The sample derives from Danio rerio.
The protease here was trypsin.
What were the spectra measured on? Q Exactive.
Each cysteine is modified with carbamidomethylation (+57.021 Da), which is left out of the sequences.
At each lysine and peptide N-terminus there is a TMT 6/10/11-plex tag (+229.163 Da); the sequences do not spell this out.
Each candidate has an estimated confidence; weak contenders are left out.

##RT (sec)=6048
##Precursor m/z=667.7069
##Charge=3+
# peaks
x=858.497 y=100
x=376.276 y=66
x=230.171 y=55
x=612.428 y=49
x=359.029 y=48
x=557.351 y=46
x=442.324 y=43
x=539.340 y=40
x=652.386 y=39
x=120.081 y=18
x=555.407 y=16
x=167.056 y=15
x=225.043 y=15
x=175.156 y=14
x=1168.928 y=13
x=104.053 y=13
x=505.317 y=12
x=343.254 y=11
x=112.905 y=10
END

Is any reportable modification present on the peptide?
No modifications to list.

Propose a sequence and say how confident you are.
IVIGMDVAASEFYK
Est. probability: 99%

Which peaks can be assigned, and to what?
Imm-M = 104.053; Imm-F = 120.081; cleaved tag = 230.171; b(1) = 343.254; y(1) = 376.276; b(2) = 442.324; y(2) = 539.340; b(3) = 555.407; b(4) = 612.428; b(6) = 858.497

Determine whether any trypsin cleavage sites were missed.
None.

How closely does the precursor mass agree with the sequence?
Against the calculated m/z of 667.7092, the error is -3.5 ppm.

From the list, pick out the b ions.
b1, b2, b3, b4 and b6.